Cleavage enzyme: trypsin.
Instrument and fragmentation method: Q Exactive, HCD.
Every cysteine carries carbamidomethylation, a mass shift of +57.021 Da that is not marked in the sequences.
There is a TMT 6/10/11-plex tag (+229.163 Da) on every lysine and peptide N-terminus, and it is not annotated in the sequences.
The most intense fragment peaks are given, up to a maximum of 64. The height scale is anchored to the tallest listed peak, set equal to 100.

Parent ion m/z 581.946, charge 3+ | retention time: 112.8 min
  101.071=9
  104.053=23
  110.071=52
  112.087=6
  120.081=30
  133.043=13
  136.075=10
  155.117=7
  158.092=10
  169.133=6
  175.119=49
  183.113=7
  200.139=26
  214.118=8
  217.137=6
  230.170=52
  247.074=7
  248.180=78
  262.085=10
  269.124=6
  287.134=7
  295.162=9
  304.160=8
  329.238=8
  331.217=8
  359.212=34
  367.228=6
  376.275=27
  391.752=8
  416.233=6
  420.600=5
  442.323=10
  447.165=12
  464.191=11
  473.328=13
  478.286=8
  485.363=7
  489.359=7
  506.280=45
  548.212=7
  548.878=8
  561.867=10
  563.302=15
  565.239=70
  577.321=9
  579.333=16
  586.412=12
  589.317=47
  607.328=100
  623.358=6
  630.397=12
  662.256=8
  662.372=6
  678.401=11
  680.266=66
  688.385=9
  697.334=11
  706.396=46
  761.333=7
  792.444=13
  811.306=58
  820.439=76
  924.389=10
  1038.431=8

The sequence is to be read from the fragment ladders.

The precursor m/z of 581.946 at charge 3+ translates to a neutral mass of 1742.816 Da.

y ions in order from the C-terminus, measured from water plus a proton (19.018):
y1 175.119: +156.101 = R
y2 304.160: +129.041 = E
y3 464.191: +160.031 = C(+57.02)
y4 565.239: +101.048 = T
y5 680.266: +115.027 = D
y6 811.306: +131.040 = M
y7 924.389: +113.083 = L/I
y8 1038.431: +114.042 = N
Beyond the last y ion, up to the whole peptide (MH+): 705.39 = an open gap

b series, reading in from the N-terminus, initial value a proton (1.007):
b1 359.212: +358.205 = E with the terminal +229.16
b2 506.280: +147.068 = F
b3 607.328: +101.048 = T
b4 706.396: +99.068 = V
b5 820.439: +114.043 = N

matched_peptide = EFTVNIMDTCER; calculated_mass = 1742.817 Da. Telling L from I takes more than these masses.

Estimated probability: 0.99
Peak identities: {"immonium M": 104.053, "immonium R-NH3": 112.087, "immonium F": 120.081, "immonium C(cam)": 133.043, "y1-NH3": 158.092, "y1": 175.119, "internal VN": 214.118, "tag ion": 230.170, "internal MD": 247.074, "internal TC": 262.085, "y2-NH3": 287.134, "y2": 304.160, "a1": 331.217, "b1": 359.212, "y3-NH3": 447.165, "y3": 464.191, "a2": 478.286, "b2": 506.280, "y4-NH3": 548.212, "y4": 565.239, "a3": 579.333, "b3-H2O": 589.317, "b3": 607.328, "y5-H2O": 662.256, "a4": 678.401, "y5": 680.266, "b4-H2O": 688.385, "b4": 706.396, "a5": 792.444, "y6": 811.306, "b5": 820.439, "y7": 924.389, "y8": 1038.431}